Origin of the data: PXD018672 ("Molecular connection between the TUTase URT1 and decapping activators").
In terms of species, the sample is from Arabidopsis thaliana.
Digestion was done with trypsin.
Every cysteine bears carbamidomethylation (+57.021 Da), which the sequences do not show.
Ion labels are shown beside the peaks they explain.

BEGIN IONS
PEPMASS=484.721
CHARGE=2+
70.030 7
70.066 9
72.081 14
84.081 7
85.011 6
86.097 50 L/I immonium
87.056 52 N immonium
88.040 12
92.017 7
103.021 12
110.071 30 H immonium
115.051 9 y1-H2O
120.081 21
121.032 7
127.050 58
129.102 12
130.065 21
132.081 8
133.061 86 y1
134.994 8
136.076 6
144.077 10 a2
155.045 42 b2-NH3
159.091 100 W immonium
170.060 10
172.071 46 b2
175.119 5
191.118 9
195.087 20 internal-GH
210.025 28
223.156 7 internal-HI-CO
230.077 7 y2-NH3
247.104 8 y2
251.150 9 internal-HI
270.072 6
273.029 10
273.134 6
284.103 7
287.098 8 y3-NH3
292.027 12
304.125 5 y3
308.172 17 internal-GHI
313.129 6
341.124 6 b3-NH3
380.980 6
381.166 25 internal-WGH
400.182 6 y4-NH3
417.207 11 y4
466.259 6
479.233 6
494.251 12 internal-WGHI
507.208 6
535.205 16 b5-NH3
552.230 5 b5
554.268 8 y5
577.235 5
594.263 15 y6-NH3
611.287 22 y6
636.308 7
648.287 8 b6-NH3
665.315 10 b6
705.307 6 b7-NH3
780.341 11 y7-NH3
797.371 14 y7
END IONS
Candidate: GNWGHIGNN 99%
Mods: none | Chemical formula: C41H57N15O13 | Share of listed intensity explained: 66% | Cleavages seen: 7 of 8 | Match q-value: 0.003 | Observed mass: 967.427 Da | Cleavage: one end was not made by the enzyme | Order not fixed by the main ion series: G1-N2